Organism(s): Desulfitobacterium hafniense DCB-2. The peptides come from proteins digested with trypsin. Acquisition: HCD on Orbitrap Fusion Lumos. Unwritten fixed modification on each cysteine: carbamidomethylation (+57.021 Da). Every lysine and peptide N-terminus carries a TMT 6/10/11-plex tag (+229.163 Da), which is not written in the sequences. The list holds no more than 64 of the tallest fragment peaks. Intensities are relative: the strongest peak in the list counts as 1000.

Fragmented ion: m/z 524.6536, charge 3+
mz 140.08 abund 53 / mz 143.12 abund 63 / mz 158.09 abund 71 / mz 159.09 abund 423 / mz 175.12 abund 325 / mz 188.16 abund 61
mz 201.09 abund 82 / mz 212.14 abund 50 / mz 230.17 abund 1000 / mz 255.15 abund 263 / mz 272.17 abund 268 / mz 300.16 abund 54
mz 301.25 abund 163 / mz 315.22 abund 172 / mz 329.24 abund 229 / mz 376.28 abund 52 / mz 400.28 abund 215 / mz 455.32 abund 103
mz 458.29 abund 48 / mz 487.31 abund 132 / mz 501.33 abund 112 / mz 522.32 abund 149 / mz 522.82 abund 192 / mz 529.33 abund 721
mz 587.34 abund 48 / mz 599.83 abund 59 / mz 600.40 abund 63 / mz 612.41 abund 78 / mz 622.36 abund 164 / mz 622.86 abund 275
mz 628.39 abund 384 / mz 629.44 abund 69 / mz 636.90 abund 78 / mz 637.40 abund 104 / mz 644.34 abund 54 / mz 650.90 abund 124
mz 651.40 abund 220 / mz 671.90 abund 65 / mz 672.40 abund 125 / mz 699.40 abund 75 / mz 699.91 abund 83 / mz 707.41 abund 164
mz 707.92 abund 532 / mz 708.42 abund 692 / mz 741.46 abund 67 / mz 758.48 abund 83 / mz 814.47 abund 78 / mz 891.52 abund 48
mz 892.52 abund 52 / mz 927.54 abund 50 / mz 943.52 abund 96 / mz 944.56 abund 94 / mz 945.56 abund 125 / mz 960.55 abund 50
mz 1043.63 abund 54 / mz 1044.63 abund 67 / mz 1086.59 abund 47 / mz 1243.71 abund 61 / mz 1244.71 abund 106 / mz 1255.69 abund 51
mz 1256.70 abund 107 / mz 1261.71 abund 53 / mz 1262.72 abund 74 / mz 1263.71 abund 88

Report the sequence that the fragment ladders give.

For precursor m/z 524.6536 and charge 3+: neutral mass 1570.939 Da.

Beginning at water plus a proton (19.018), read the y ions from the C-terminus:
y1 175.12: +156.10 = R
y2 272.17: +97.05 = P
y3 629.44: +357.27 = K(+229.16)
y4 758.48: +129.04 = E
y5 944.56: +186.08 = W
y6 1043.63: +99.07 = V
y8 1243.71: +200.08 = tentatively A + E, order unknown
From: last y ion; to: whole peptide (MH+); difference: 328.24 = V with the terminal +229.16

Stepping through the b ions from the N-terminus, beginning from a proton (1.007):
b1 329.24: +328.23 = V with the terminal +229.16
b2 400.28: +71.04 = A
b3 529.33: +129.05 = E
b4 628.39: +99.06 = V
b5 814.47: +186.08 = W
b6 943.52: +129.05 = E
The gap from the last b ion to the whole peptide (MH+, less water) is 610.42, which corresponds to a stretch of undetermined residues

The sequence assigned to this spectrum is VAEVWEKPR, and its computed mass is 1570.924 Da.

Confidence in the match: 99%
Peaks accounted for:
intact tag 230.17
b3 529.33
imm(W) 159.09
b4 628.39
y1 175.12
y2 272.17
y2-NH3 255.15
b1 329.24
b2 400.28
y6^2 13C 522.82
y3^2 315.22
y8^2 622.36
a1 301.25
y6^2 522.32
int. EK 487.31
b7^2 650.90
a3 501.33
int. KP 455.32
b6 943.52
y5 944.56
y4 758.48
int. AE 201.09
y3-NH3 612.41
b5 814.47
y1-NH3 158.09
y3 629.44
y6 13C 1044.63
y4-NH3 741.46
a4 600.40
y8 1243.71
y6 1043.63
int. AEV 300.16
y5-NH3 927.54